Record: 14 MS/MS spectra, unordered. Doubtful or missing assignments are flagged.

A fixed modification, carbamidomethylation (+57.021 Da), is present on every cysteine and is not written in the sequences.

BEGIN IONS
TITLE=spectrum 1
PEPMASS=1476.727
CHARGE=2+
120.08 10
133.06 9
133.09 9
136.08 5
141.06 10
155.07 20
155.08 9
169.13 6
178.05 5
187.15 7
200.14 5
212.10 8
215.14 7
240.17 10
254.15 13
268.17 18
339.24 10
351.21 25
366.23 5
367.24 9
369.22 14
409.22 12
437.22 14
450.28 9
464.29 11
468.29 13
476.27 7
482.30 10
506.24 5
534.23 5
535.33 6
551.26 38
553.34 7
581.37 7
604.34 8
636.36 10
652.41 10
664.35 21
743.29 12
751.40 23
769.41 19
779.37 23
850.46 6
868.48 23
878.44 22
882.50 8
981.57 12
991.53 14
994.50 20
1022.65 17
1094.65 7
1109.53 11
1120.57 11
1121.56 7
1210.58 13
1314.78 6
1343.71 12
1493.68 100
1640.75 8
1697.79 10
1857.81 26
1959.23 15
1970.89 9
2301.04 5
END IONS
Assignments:
ion	m/z
y(4)	476.27
y(5)	604.34
y(6)	751.40
y(8)	994.50
y(9)	1109.53
y(10)	1210.58
y(13)	1493.68
y(14)	1640.75
y(15)	1697.79
y(16)	1857.81
y(17)	1970.89
b(3)	254.15
b(4)	367.24
b(5)	468.29
b(6)	581.37
b(7)	652.41
b(9)	868.48
b(10)	981.57
b(11)	1094.65
b(5)-H2O	450.28
a(2)	169.13
a(4)	339.24
internal PG	155.08
internal IT-CO	187.15
internal IT	215.14
internal PGI	268.17
internal PGIT	369.22
internal PGITI	482.30
internal PGITIA	553.34
Imm-F	120.08
Candidate: VPGITIATDIICGFPGETDQDFQETVK picked at isotope +1
Estimated confidence: 0.99

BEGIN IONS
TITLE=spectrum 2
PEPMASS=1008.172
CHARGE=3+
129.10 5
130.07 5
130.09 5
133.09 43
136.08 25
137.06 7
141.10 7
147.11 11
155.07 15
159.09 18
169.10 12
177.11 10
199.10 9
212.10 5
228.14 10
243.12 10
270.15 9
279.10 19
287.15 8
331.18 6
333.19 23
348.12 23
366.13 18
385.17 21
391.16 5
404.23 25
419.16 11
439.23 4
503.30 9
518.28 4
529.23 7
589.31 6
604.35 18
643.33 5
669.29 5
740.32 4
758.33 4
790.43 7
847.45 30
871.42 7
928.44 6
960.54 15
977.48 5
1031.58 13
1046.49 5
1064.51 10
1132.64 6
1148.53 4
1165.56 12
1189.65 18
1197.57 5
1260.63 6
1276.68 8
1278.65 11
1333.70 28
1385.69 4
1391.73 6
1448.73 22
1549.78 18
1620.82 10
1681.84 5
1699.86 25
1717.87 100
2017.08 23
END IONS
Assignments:
ion	m/z
y(1)	147.11
y(2)	333.19
y(3)	404.23
y(4)	518.28
y(5)	589.31
y(9)	977.48
y(10)	1064.51
y(11)	1165.56
y(12)	1278.65
y(13)	1391.73
y(1)-H2O	129.10
y(1)-NH3	130.09
y(10)-H2O	1046.49
y(11)-NH3	1148.53
y(12)-H2O	1260.63
Imm-Y	136.08
Imm-W	159.09
Candidate: GQYVGGAEARINTQWLLTSGTTEANAWK
Estimated confidence: 0.90

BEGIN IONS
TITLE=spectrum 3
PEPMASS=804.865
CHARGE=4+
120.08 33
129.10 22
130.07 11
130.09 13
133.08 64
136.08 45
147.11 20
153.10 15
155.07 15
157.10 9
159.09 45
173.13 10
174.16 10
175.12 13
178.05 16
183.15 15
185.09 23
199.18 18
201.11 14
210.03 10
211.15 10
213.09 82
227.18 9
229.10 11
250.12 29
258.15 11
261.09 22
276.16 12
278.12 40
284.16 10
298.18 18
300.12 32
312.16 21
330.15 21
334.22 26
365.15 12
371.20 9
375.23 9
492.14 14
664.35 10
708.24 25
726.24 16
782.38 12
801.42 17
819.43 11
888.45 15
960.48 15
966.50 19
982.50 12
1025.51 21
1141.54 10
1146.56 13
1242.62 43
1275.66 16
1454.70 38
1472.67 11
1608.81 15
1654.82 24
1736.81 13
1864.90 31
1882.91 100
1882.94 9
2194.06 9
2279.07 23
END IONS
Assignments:
ion	m/z
y(1)	147.11
y(2)	276.16
y(3)	375.23
y(6)	664.35
y(7)	801.42
y(8)	888.45
y(9)	1025.51
y(13)	1454.70
y(15)	1654.82
y(17)	1882.91
y(20)	2194.06
b(4)	492.14
b(6)	726.24
y(1)-H2O	129.10
y(1)-NH3	130.09
y(2)-H2O	258.15
y(2)-NH3^2	130.07
y(17)-H2O	1864.90
y(18)-H2O^2	982.50
b(6)-H2O	708.24
internal SPL	298.18
internal SPD	300.12
internal PMT	330.15
Imm-F	120.08
Candidate: CSEDFSPLSPDVPMTVNTVDHSHSTTVEK
Estimated confidence: 0.90

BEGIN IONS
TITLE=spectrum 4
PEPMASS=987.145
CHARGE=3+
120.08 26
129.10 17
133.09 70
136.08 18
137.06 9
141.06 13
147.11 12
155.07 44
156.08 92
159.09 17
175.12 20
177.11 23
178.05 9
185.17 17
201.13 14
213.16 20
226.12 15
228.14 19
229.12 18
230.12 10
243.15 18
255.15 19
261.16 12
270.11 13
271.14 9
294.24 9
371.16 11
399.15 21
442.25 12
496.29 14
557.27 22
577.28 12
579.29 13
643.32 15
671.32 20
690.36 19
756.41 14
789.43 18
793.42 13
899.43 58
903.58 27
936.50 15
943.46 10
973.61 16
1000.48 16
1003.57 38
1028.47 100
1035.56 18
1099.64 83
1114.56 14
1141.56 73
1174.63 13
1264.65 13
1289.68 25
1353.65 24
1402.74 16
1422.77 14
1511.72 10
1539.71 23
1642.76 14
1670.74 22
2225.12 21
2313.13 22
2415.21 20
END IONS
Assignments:
ion	m/z
y(1)	156.08
y(2)	255.15
b(4)	442.25
b(5)	557.27
b(6)	671.32
b(8)	899.43
b(9)	1028.47
b(10)	1141.56
b(12)	1353.65
b(14)	1539.71
b(15)	1670.74
y(12)-H2O	1402.74
a(6)	643.32
a(9)	1000.48
internal PDG	270.11
internal PDGE	399.15
internal PQVDH	577.28
internal PQVDHL	690.36
Imm-F	120.08
Candidate: RGIDDNLDEIPDGEMPQVDHLVFVVH
Estimated confidence: 0.90

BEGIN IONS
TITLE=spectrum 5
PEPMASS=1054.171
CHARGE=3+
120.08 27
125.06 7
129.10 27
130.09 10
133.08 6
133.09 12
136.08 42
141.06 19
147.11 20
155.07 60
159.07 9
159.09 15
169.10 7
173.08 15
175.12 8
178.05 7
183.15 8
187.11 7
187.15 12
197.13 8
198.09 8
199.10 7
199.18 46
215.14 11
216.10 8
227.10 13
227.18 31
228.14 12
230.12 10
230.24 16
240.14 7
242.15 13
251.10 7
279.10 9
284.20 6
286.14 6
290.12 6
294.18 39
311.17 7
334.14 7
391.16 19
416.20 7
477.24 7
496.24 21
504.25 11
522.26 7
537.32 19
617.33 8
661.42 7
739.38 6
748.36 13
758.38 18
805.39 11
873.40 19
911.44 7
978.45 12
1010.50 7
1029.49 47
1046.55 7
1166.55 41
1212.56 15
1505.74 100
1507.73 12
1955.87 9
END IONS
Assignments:
ion	m/z
y(1)	147.11
y(2)	294.18
y(4)	496.24
y(6)	758.38
y(7)	873.40
y(9)	1029.49
y(10)	1166.55
y(13)	1505.74
y(17)	1955.87
y(17)^2	978.45
b(2)	227.18
b(3)	284.20
b(27)^2	1507.73
y(1)-H2O	129.10
y(1)-NH3	130.09
b(6)-H2O	617.33
a(2)	199.18
internal VS-H2O	169.10
internal VS	187.11
internal TI-CO	187.15
internal TI-H2O	197.13
internal QS-H2O	198.09
internal TI	215.14
internal QS	216.10
internal PE	227.10
internal IQ	242.15
internal SY	251.10
internal DY	279.10
internal LGD	286.14
Imm-F	120.08
Imm-Y	136.08
Candidate: LLGSYTIQSELGDYDPELHGVDYVSDFK
Estimated confidence: 0.90

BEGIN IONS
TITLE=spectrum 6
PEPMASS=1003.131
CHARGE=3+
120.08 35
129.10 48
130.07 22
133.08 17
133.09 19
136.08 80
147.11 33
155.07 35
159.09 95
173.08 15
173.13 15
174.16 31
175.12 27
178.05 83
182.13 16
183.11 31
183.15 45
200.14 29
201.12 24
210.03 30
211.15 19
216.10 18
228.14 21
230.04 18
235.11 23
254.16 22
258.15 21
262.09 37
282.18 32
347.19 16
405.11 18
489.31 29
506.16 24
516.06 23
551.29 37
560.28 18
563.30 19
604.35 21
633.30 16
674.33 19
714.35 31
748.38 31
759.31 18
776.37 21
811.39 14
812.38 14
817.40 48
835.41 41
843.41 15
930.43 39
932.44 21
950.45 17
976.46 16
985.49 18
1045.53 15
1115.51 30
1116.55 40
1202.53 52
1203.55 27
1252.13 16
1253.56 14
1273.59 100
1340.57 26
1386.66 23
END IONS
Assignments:
ion	m/z
y(1)	147.11
y(3)	347.19
y(5)	551.29
y(6)	714.35
y(7)	843.41
y(8)	930.43
y(10)	1115.51
y(11)	1202.53
y(12)	1273.59
y(13)	1386.66
b(2)	262.09
b(4)	506.16
b(6)	759.31
b(12)	1340.57
y(1)-H2O	129.10
y(2)-H2O	258.15
y(2)-NH3^2	130.07
y(22)-NH3^2	1116.55
internal ASG	216.10
internal PIA	282.18
internal CED	405.11
internal PRPPN(deam)	563.30
Imm-F	120.08
Imm-Y	136.08
Candidate: TCEDPRPPN(deam)GQSPIALASGQSEYGFAEK
Estimated confidence: 0.80
Other contenders: TCEDPRPPNGQ(deam)SPIALASGQSEYGFAEK (prob. 0.05); something else (prob. 0.15)
Same sequence; the site is what is uncertain.

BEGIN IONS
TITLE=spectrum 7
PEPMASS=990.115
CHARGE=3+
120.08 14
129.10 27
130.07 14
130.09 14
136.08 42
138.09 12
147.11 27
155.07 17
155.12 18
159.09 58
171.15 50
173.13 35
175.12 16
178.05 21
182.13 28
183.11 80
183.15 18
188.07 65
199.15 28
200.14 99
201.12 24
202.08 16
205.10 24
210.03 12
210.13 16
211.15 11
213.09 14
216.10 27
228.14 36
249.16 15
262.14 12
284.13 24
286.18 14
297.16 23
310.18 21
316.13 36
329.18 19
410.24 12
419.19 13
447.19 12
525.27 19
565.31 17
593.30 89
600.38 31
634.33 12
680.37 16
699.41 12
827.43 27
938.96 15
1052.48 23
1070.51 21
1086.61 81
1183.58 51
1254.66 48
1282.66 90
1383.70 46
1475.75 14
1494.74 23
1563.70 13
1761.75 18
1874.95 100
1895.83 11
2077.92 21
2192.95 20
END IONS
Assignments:
ion	m/z
y(1)	175.12
y(5)	634.33
b(2)-H2O	213.09
Imm-F	120.08
Candidate: Q(deam)TQSVLFHDTSADSM(ox)PVLACERSESR
Estimated confidence: 0.25
Other contenders: QTQ(deam)SVLFHDTSADSM(ox)PVLACERSESR (prob. 0.15); something else (prob. 0.60)

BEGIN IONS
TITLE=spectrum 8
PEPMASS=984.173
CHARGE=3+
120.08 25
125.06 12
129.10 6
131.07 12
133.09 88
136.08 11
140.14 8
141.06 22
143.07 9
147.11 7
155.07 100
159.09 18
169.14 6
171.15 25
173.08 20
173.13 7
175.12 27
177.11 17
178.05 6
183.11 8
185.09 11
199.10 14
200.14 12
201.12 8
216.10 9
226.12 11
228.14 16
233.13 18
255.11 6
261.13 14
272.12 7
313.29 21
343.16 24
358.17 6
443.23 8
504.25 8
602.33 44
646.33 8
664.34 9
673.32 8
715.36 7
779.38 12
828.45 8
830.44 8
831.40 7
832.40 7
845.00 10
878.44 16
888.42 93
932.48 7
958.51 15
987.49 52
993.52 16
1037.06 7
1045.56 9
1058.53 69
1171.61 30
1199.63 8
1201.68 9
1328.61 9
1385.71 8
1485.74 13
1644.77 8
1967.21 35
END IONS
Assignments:
ion	m/z
y(1)	175.12
y(5)	602.33
y(7)	831.40
y(8)	888.42
y(9)	987.49
y(10)	1058.53
y(11)	1171.61
b(2)	261.13
b(6)	646.33
b(9)	993.52
b(4)-H2O	443.23
a(2)	233.13
internal AVG	228.14
internal PSS	272.12
Imm-F	120.08
y(7) 13C	832.40
Candidate: M(ox)ITVNASLFPSSVTNSLIAVGNDGLQER picked at isotope +1
Estimated confidence: 0.90

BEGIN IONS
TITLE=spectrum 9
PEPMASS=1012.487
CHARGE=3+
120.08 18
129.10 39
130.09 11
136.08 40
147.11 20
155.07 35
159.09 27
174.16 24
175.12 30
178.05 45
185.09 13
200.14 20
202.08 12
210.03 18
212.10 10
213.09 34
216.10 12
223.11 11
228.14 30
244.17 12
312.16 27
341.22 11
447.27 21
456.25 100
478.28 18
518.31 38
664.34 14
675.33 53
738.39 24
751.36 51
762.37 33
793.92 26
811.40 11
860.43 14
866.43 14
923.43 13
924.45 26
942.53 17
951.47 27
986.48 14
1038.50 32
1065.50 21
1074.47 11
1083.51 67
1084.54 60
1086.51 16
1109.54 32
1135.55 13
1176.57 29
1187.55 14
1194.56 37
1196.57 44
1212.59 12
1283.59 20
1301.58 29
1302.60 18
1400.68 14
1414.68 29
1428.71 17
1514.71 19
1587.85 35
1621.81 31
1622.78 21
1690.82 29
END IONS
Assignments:
ion	m/z
y(1)	147.11
y(6)	675.33
y(7)	762.37
y(10)	1083.51
y(15)	1621.81
y(15)^2	811.40
b(2)	228.14
b(3)	341.22
b(4)	478.28
b(6)	664.34
b(9)	923.43
b(11)	1187.55
b(12)	1301.58
b(13)	1414.68
y(1)-H2O	129.10
y(1)-NH3	130.09
y(10)-H2O	1065.50
y(11)-NH3	1194.56
b(12)-H2O	1283.59
a(2)	200.14
internal PDV	312.16
Imm-Y	136.08
Candidate: NLLHADSN(deam)GYTNLPDVVQPSHSPTENSK
Estimated confidence: 0.85
Other contenders: something else (prob. 0.15)

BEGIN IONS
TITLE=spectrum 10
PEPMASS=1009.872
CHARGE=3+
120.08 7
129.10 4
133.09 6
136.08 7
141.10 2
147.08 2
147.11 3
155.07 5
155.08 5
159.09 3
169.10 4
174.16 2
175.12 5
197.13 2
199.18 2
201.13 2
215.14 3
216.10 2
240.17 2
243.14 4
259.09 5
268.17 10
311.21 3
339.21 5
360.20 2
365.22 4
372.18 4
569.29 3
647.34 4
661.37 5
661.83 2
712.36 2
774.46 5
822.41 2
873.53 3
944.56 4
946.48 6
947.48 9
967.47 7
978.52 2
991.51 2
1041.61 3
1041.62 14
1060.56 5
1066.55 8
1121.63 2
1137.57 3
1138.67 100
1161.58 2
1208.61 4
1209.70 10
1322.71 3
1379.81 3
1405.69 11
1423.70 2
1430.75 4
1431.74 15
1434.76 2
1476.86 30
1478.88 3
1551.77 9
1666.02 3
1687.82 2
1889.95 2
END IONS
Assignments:
ion	m/z
y(1)	175.12
y(12)^2	647.34
b(2)	215.14
b(9)	1137.57
b(9)^2	569.29
b(10)	1208.61
y(4)-NH3^2	243.14
b(2)-H2O	197.13
Imm-Y	136.08
Candidate: TLCDYSKRIAVALEIGADLPSNHVIDR picked at isotope +1
Estimated confidence: 0.45
Other contenders: something else (prob. 0.55)

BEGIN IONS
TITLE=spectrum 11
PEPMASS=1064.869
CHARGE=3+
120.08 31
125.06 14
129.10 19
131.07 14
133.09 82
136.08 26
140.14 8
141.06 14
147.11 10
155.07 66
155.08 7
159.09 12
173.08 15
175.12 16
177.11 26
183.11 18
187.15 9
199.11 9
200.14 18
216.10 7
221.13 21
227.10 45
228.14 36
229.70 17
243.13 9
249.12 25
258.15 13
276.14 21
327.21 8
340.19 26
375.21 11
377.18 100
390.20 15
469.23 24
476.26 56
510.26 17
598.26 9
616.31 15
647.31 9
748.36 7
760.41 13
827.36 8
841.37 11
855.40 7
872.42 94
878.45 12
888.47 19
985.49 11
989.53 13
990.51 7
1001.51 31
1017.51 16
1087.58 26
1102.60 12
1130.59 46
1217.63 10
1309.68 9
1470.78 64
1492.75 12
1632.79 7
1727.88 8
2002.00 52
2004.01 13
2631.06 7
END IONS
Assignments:
ion	m/z
y(1)	147.11
y(3)	390.20
y(7)	872.42
y(12)	1492.75
y(17)	2002.00
y(17)^2	1001.51
b(2)	249.12
b(3)	377.18
b(4)	476.26
y(1)-H2O	129.10
y(2)-NH3	258.15
y(7)-NH3	855.40
a(2)	221.13
internal QVV	327.21
internal PEI	340.19
internal FQV	375.21
internal PEIE	469.23
internal PPSLD	510.26
Imm-F	120.08
Candidate: TFQVVPEIEFPPSLDLHQEIPQQEDQK picked at isotope +1
Estimated confidence: 0.90

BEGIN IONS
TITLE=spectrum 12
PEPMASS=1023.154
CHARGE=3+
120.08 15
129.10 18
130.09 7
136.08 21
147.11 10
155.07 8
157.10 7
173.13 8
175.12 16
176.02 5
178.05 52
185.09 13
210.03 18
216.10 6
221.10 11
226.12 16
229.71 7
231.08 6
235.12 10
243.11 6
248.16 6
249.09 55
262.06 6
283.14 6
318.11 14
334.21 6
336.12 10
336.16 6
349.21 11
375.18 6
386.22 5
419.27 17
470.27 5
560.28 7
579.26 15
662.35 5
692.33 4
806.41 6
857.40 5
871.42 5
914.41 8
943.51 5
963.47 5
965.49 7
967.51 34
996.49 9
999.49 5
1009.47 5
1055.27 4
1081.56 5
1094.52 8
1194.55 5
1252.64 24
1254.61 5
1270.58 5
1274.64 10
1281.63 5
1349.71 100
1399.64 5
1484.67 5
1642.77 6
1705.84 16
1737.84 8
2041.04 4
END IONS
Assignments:
ion	m/z
y(1)	147.11
y(2)	248.16
y(3)	349.21
y(9)	967.51
y(12)	1252.64
y(13)	1349.71
y(16)	1705.84
y(19)	2041.04
y(24)^2	1281.63
b(2)	249.09
b(3)	336.12
y(1)-H2O	129.10
y(1)-NH3	130.09
y(18)-H2O^2	963.47
b(2)-CH4SO	185.09
b(2)-H2O	231.08
b(3)-H2O	318.11
a(2)	221.10
internal PQ	226.12
internal HP	235.12
Imm-F	120.08
Candidate: M(ox)TSIGPAESHPHTPQMPPSTPSSSFLTTK
Estimated confidence: 0.90

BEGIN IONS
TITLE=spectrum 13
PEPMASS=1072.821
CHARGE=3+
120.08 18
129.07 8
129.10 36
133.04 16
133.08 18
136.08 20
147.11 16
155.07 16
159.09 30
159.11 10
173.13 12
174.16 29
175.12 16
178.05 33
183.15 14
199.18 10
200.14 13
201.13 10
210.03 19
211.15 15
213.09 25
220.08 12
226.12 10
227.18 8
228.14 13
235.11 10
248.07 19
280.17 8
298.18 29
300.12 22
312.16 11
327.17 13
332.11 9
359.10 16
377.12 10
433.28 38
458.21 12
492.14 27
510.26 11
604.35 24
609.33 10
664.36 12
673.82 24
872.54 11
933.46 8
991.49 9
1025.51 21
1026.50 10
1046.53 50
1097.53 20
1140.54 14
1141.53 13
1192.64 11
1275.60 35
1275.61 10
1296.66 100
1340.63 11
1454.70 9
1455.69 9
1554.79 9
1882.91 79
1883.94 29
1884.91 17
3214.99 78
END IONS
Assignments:
ion	m/z
y(1)	147.11
y(6)	664.36
y(9)	1025.51
y(10)	1140.54
y(13)	1454.70
y(17)	1882.91
y(18)^2	991.49
y(20)^2	1097.53
b(2)	248.07
b(3)	377.12
b(4)	492.14
y(1)-H2O	129.10
b(3)-H2O	359.10
a(1)	133.04
a(2)	220.08
internal SPL-H2O	280.17
internal SPL	298.18
internal SPD	300.12
internal PDV	312.16
internal SED	332.11
internal PLSPD	510.26
internal PLSPDV	609.33
Imm-F	120.08
Candidate: CSEDFSPLSPDVPMTVNTVDHSHSTTVEK
Estimated confidence: 0.90

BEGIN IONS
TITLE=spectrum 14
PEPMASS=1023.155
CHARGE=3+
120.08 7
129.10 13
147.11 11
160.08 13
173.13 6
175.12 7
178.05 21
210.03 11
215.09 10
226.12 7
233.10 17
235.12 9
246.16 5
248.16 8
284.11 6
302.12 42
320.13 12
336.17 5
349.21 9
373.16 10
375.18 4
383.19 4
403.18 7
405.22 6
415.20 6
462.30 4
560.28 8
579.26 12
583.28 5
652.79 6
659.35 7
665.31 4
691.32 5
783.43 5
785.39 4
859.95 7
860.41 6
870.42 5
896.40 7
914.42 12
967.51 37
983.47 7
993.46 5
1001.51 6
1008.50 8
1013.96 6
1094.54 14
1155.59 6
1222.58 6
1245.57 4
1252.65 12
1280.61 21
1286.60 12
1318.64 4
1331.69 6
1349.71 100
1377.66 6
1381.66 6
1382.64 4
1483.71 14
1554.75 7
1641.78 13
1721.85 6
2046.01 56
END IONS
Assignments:
ion	m/z
y(1)	147.11
y(2)	248.16
y(3)	349.21
y(4)	462.30
y(7)	783.43
y(9)	967.51
y(11)	1155.59
y(12)	1252.65
y(13)	1349.71
y(16)	1721.85
b(2)	233.10
b(3)	320.13
b(12)	1245.57
y(1)-H2O	129.10
y(13)-H2O	1331.69
y(24)-H2O^2	1280.61
b(2)-H2O	215.09
b(3)-H2O	302.12
b(4)-H2O	415.20
internal PQ	226.12
internal HP	235.12
internal PHT	336.17
internal PQM(ox)	373.16
internal PPST	383.19
Imm-F	120.08
Candidate: MTSIGPAESHPHTPQM(ox)PPSTPSSSFLTTK
Estimated confidence: 0.90

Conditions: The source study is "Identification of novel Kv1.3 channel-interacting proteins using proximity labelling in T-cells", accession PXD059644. Species of origin: Homo sapiens. Cleaved with trypsin. Source instrument: Q Exactive. Fragments with a clear isotope pattern were recalculated as singly charged ions.